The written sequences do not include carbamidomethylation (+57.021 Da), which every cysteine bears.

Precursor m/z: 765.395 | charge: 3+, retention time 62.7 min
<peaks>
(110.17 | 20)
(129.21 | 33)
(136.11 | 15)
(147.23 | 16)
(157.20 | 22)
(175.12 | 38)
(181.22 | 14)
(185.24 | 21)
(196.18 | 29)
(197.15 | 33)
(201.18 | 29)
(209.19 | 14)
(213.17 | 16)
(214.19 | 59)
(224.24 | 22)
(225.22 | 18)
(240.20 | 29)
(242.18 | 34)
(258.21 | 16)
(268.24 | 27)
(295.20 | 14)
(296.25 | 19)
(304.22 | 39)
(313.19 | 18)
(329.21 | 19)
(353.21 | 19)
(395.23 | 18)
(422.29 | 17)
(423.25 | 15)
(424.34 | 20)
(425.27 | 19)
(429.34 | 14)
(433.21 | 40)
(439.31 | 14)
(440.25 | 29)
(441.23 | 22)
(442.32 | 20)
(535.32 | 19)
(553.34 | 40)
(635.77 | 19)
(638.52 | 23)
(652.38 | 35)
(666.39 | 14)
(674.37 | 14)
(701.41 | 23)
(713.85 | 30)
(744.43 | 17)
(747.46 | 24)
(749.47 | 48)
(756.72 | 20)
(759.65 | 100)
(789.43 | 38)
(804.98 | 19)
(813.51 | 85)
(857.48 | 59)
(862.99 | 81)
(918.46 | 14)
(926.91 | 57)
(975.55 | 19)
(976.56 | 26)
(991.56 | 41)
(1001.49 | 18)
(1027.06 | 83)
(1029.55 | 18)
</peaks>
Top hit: QLAEQVQAGVLRPDQIDEER
Confidence: high, 99%
Modifications: none | Elemental formula: C96H160N30O35 | Calculated monoisotopic mass: 2293.1662 Da | Backbone bonds with an ion: 13 of 19 | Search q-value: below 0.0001
Identified fragments: y1-H2O or b3 2+ = 157.20, y1 = 175.12, a2 = 214.19, b2-H2O = 224.24, b2 = 242.18, b3-H2O = 295.20, y2 = 304.22, b3 = 313.19, y6 2+ = 395.23, b4-H2O or y10 3+ = 424.34, y3 = 433.21, y10 2+ = 635.77, b12-H2O 2+ = 638.52, b6-NH3 = 652.38, y12 2+ = 713.85, b14-H2O 2+ = 744.43, y13 2+ = 749.47, precursor-H2O 3+ = 759.65, y6 = 789.43, y14 2+ = 813.51, y15 2+ = 862.99, y16 2+ = 926.91, y17 2+ = 991.56, y8 = 1001.49, y18 2+ = 1027.06

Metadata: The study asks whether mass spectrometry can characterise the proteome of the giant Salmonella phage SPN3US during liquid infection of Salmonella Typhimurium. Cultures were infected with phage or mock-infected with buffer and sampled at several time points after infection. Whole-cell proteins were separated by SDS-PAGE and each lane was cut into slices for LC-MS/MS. The sample: organism: Salmonella enterica serovar Typhimurium; material: cells; medium: M9CA medium with glucose. The protease used was trypsin. Instrument of acquisition: Orbitrap Fusion Lumos. Fragment tolerance: 0.5 m/z.